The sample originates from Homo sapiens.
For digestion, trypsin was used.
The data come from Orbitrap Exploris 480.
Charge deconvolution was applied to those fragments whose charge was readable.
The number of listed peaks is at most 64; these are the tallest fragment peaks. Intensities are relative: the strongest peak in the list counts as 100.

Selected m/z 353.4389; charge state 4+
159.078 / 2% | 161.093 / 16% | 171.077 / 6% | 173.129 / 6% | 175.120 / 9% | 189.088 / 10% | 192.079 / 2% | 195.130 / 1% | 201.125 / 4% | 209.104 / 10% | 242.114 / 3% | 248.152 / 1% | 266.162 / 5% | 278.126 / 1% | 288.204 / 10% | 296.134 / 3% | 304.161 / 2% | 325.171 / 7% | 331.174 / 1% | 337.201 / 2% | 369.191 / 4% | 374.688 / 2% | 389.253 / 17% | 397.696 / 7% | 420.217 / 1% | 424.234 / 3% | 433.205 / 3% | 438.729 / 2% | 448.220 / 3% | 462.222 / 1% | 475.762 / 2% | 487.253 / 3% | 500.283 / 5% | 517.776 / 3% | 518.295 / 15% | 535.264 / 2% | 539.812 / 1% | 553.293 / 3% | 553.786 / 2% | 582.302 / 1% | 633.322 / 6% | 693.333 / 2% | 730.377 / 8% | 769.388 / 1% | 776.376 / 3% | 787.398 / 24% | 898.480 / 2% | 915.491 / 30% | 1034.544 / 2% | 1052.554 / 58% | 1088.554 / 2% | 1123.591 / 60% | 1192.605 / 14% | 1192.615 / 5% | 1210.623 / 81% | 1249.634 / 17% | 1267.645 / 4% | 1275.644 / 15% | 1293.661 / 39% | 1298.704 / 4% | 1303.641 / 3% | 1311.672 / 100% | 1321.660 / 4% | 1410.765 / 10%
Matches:
1. VTSAHKGPDETLR (prob. 99%)
Modifications: none
Chemical formula: C59H99N19O21
Calculated monoisotopic mass: 1409.7263 Da
Share of listed intensity explained: 82%
Bonds covered: 12 of 12
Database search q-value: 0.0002
From protein: Bifunctional phosphoribosylaminoimidazole carboxylase/phosphoribosylaminoimidazole succinocarboxamide synthetase (PAICS, P22234)
Location: 299-311
Neutral mass: 1409.726 Da
Stretches of unproven order: none
Peaks accounted for:
159.078 / 2% = int. SA | 161.093 / 16% = int. TS-CO | 171.077 / 6% = int. TS-H2O | 173.129 / 6% = a2 | 175.120 / 9% = y1 | 189.088 / 10% = int. TS | 192.079 / 2% = unknown | 195.130 / 1% = y3++ | 201.125 / 4% = b2 | 209.104 / 10% = int. AH | 242.114 / 3% = unknown | 248.152 / 1% = unknown | 266.162 / 5% = int. HK | 278.126 / 1% = int. SAH-H2O | 288.204 / 10% = y2 | 296.134 / 3% = int. SAH | 304.161 / 2% = b6-NH3++ | 325.171 / 7% = unknown | 331.174 / 1% = unknown | 337.201 / 2% = int. AHK | 369.191 / 4% = unknown | 374.688 / 2% = unknown | 389.253 / 17% = y3 | 397.696 / 7% = unknown | 420.217 / 1% = unknown | 424.234 / 3% = int. SAHK | 433.205 / 3% = unknown | 438.729 / 2% = unknown | 448.220 / 3% = unknown | 462.222 / 1% = unknown | 475.762 / 2% = unknown | 487.253 / 3% = unknown | 500.283 / 5% = y4-H2O | 517.776 / 3% = y9-H2O++ | 518.295 / 15% = y4 | 535.264 / 2% = unknown | 539.812 / 1% = unknown | 553.293 / 3% = y10-H2O++ | 553.786 / 2% = y10-NH3++ | 582.302 / 1% = unknown | 633.322 / 6% = y5 | 693.333 / 2% = unknown | 730.377 / 8% = y6 | 769.388 / 1% = y7-H2O | 776.376 / 3% = unknown | 787.398 / 24% = y7 | 898.480 / 2% = unknown | 915.491 / 30% = y8 | 1034.544 / 2% = y9-H2O | 1052.554 / 58% = y9 | 1088.554 / 2% = unknown | 1123.591 / 60% = y10 | 1192.605 / 14% = y11-H2O | 1192.615 / 5% = unknown | 1210.623 / 81% = y11 | 1249.634 / 17% = unknown | 1267.645 / 4% = unknown | 1275.644 / 15% = unknown | 1293.661 / 39% = y12-H2O | 1298.704 / 4% = unknown | 1303.641 / 3% = unknown | 1311.672 / 100% = y12 | 1321.660 / 4% = unknown | 1410.765 / 10% = unknown